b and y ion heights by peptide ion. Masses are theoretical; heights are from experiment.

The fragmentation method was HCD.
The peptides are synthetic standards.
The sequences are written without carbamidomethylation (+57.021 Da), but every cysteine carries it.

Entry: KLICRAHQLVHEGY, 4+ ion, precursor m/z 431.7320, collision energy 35
182.081	10000 <y1>
440.253	5645 <b7^2>
560.824	4878 <b9^2>
610.358	4033 <b10^2>
239.103	3875 <y2>
504.282	3792 <b8^2>
505.204	3457 <y4>
293.838	1957 <b7^3>
532.609	1857 <y13^3>
685.325	1766 <y11^2>
604.273	1703 <y5>
717.357	1346 <y6>
741.867	1089 <y12^2>
423.211	1049 <y7^2>
336.524	620 <b8^3>
494.914	566 <y12^3>
368.145	512 <y3>
678.888	443 <b11^2>

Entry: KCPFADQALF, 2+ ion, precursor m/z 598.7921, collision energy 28
918.414	10000 <b8>
166.086	4880 <y1>
424.192	3418 <b7^2>
459.711	3396 <b8^2>
279.170	2837 <y2>
847.377	2800 <b7>
1031.498	1981 <b9>
360.163	1512 <b6^2>
604.291	1195 <b5>
719.318	1191 <b6>
289.133	1190 <b2>
533.254	701 <b4>
908.451	361 <y8>
350.207	139 <y3>
302.649	136 <b5^2>
478.266	69 <y4>
1068.482	40 <y9>

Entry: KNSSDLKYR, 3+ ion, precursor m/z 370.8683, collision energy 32
175.119	10000 <y1>
338.182	8258 <y2>
466.277	7663 <y3>
290.184	2079 <y4^2>
781.420	1861 <y6>
579.361	1668 <y4>
532.236	1523 <b5>
694.388	1470 <y5>

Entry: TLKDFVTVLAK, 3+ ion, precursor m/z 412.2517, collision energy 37
218.150	10000 <y2>
331.234	7480 <y3>
147.113	6860 <y1>
531.350	3723 <y5>
458.261	2842 <b4>
605.329	2693 <b5>
430.302	2455 <y4>
215.139	1265 <b2>
343.234	341 <b3>
704.398	311 <b6>
630.419	190 <y6>
892.514	175 <y8>
215.655	109 <y4^2>
805.445	103 <b7>
777.487	94 <y7>
510.808	77 <y9^2>
303.168	60 <b5^2>
266.179	51 <y5^2>
403.226	48 <b7^2>
166.121	25 <y3^2>

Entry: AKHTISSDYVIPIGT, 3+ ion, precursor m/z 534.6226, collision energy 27
551.780	10000 <b10^2>
608.322	8481 <b11^2>
177.087	6089 <y2>
656.848	5288 <b12^2>
502.246	4587 <b9^2>
120.066	4272 <y1>
1102.553	3884 <b10>
1215.637	3313 <b11>
420.714	3120 <b8^2>
387.224	3032 <y4>
1003.484	1837 <b9>
840.421	1307 <b8>
713.390	889 <b13^2>
438.246	478 <b4>
638.362	392 <b6>
741.901	346 <b14^2>
363.201	339 <b7^2>
200.139	294 <b2>
725.394	244 <b7>
319.685	221 <b6^2>
500.308	181 <y5>
290.171	178 <y3>
337.198	175 <b3>
1312.690	134 <b12>
276.169	76 <b5^2>

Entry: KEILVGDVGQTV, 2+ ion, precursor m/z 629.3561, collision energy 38
219.134	10000 <y2>
755.430	7437 <b7>
583.381	4885 <b5>
371.229	4673 <b3>
484.313	3962 <b4>
258.145	3208 <b2>
118.086	2930 <y1>
854.498	1986 <b8>
911.520	1174 <b9>
640.403	1115 <b6>
1039.578	848 <b10>
347.193	201 <y3>
378.219	162 <b7^2>
404.214	114 <y4>
503.282	114 <y5>

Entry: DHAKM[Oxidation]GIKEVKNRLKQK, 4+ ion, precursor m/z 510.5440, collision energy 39
253.093	10000 <b2>
147.113	3406 <y1>
635.901	2634 <y10^2>
571.854	2240 <y9^2>
324.130	1947 <b3>
507.333	1312 <y8^2>
786.494	1085 <y6>
720.954	1044 <y12^2>
794.472	906 <y13^2>
596.361	803 <y15^3>
572.682	679 <y14^3>
275.171	638 <y2>
457.798	510 <y7^2>
452.225	477 <b4>
914.589	470 <y7>
516.350	462 <y4>
1013.658	420 <y8>
424.270	386 <y10^3>
1142.700	328 <y9>
656.282	257 <b6>
403.266	241 <y3>
393.751	237 <y6^2>

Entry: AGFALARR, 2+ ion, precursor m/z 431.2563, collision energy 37
175.119	10000 <y1>
276.134	6318 <b3>
395.738	3950 <y7^2>
367.227	2998 <y6^2>
293.693	1956 <y5^2>
347.171	1735 <b4>
586.378	1677 <y5>
515.341	1449 <y4>
129.066	1394 <b2>
402.257	1361 <y3>
258.174	911 <y4^2>
687.394	470 <b7>
331.220	356 <y2>
460.255	337 <b5>
344.200	281 <b7^2>
790.468	259 <y7>
733.447	183 <y6>
531.293	116 <b6>